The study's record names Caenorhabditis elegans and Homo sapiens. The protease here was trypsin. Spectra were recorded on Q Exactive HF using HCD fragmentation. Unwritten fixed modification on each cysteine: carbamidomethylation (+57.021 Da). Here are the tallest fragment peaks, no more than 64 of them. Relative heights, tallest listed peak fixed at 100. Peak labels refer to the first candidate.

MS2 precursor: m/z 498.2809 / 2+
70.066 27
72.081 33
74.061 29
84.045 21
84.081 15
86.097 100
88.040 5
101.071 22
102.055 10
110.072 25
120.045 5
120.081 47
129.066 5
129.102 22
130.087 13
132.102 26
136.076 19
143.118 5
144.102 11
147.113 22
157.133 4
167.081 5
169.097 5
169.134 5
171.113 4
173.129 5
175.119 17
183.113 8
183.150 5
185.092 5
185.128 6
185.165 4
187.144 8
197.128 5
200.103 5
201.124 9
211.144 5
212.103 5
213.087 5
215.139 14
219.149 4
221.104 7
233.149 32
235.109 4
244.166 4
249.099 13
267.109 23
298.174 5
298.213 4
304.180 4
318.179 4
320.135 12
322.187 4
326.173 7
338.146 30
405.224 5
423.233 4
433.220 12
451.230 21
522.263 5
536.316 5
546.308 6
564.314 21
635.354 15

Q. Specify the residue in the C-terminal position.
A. L/I (leucine or isoleucine).

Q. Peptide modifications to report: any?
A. No.

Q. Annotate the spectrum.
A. 74.061 immonium T | 84.045 immonium E-18 | 86.097 immonium L/I | 101.071 immonium Q | 102.055 a1 | 110.072 immonium H | 132.102 y1 | 157.133 internal AL-28 | 185.128 internal AL | 200.103 internal AQ | 215.139 y2-18 | 233.149 y2 | 249.099 b2-18 | 267.109 b2 | 298.213 internal ALL | 318.179 b6(2+) | 320.135 b3-18 | 322.187 internal HAL | 338.146 b3 | 423.233 a4 | 433.220 b4-18 | 451.230 b4 | 536.316 a5 | 546.308 b5-18 | 564.314 b5 | 635.354 b6

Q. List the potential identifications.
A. EHALLAQTL [99%]

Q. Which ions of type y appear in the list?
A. y1 and y2.

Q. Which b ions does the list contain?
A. b2, b3, b4, b5 and b6.

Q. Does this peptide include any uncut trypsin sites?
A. None were missed.

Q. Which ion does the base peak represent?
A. The ion immonium L/I gives the peak at m/z 86.097; it corresponds to the immonium ion of leucine or isoleucine.